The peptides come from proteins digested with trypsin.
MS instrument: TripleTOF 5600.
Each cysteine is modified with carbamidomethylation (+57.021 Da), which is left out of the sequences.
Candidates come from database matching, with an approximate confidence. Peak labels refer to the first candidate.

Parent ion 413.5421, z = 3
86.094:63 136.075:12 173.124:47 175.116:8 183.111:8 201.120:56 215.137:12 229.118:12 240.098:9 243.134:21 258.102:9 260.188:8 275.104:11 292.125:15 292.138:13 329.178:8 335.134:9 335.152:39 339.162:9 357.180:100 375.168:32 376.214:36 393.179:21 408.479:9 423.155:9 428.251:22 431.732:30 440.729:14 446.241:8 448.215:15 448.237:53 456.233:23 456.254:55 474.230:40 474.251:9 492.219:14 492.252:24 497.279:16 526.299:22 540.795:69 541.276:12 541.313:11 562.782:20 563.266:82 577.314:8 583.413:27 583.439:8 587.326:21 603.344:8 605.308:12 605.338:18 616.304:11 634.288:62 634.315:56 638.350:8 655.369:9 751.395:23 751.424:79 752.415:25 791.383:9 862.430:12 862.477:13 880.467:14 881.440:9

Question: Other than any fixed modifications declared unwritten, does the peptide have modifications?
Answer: No reportable modification.

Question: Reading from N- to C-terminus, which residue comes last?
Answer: Arginine (R)

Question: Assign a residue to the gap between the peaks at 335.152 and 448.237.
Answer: The interval measures 113.085 and matches leucine or isoleucine (L/I), residue mass 113.084.

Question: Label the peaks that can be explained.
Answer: 175.116 (y(1) +R); 335.152 (y(2) +C); 448.237 (y(3) +I); 563.266 (y(4) +D); 634.288 (y(5) +A); 474.251 (y(8)^2 +TVI); 292.125 (b(2) +YQ); 393.179 (b(3) +T); 492.252 (b(4) +V); 605.338 (b(5) +I); 791.383 (b(7) +AD); 275.104 (b(2)-NH3); 375.168 (b(3)-H2O); 474.230 (b(4)-H2O); 587.326 (b(5)-H2O); 86.094 (imm. L/I); 136.075 (imm. Y)

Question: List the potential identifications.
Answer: YQTVIADICR (prob. 0.90)

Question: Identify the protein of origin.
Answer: Squalene synthase (FDFT1, P37268), residues 139 to 148.

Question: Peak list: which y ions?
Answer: y1, y2, y3, y4, y5 and y8.

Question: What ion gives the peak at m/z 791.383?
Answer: The m/z 791.383 peak is b(7), meaning the first 7 residues (YQTVIAD), charge 1+.

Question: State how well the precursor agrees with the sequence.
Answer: The mass error is -6.5 ppm, as the calculated m/z is 413.5448.